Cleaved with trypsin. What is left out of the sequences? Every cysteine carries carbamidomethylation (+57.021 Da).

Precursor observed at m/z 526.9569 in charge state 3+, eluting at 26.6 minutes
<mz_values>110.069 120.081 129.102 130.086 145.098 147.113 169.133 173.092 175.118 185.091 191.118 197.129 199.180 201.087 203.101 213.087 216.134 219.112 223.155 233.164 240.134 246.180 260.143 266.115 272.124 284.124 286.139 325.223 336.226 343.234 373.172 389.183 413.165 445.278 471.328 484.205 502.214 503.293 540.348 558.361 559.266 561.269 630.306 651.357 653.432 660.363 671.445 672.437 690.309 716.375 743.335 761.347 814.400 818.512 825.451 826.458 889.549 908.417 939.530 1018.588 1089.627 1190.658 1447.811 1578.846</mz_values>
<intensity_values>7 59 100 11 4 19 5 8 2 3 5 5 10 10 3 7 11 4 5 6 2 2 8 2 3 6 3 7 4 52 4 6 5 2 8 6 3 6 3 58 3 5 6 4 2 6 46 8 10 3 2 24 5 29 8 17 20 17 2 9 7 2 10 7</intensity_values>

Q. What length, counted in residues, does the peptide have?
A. The peptide has 14 residues.

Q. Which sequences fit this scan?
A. MKETAEAFLSKPVK 99%

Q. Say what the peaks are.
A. immonium F at 120.081 | y1-H2O at 129.102 | y1-NH3 at 130.086 | internal-TA-CO at 145.098 | y1 at 147.113 | internal-PV-CO at 169.133 | internal-TA at 173.092 | internal-AF-CO at 191.118 | internal-PV at 197.129 | internal-AE at 201.087 | internal-SK at 216.134 | internal-AF at 219.112 | y2 at 246.180 | b2 at 260.143 | internal-AEA at 272.124 | y3-H2O at 325.223 | y6++ at 336.226 | y3 at 343.234 | internal-TAEA at 373.172 | b3 at 389.183 | y8++ at 445.278 | y4 at 471.328 | y5-H2O at 540.348 | y5 at 558.361 | b5 at 561.269 | y12-H2O++ at 651.357 | y6-H2O at 653.432 | y12++ at 660.363 | y6 at 671.445 | b6 at 690.309 | b7-H2O at 743.335 | b7 at 761.347 | y7 at 818.512 | y8 at 889.549 | b8 at 908.417 | y9 at 1018.588 | y10 at 1089.627 | y13 at 1447.811 | p at 1578.846

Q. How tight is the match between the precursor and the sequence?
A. The theoretical m/z is 526.9568, which gives an error of +0.1 ppm.